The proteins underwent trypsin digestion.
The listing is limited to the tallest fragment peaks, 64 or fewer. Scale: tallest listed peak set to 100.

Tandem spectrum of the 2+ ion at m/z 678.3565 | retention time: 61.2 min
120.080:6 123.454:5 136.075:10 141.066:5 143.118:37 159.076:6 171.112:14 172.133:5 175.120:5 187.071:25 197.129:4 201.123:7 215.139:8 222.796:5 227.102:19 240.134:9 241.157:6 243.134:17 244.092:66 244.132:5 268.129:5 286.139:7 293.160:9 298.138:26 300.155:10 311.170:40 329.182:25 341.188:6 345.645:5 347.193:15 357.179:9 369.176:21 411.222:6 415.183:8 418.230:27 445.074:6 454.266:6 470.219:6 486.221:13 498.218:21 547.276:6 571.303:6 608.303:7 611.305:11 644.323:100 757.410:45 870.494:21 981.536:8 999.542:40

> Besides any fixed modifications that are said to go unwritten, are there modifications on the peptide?
Negative.

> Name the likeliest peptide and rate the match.
ADGIEILPEAAEK
Match probability: 99%

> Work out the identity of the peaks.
{"GI-CO internal": 143.118, "a2": 159.076, "GI internal": 171.112, "b2": 187.071, "IE-CO internal": 215.139, "PE internal": 227.102, "IE internal": 243.134, "b3": 244.092, "DGI internal": 286.139, "PEA internal": 298.138, "GIE internal": 300.155, "y3-H2O": 329.182, "y3": 347.193, "b4": 357.179, "PEAA internal": 369.176, "LPEA internal": 411.222, "DGIE internal": 415.183, "y4": 418.230, "b5": 486.221, "PEAAE internal": 498.218, "y5": 547.276, "y6": 644.323, "y7": 757.410, "y8": 870.494, "y9-H2O": 981.536, "y9": 999.542}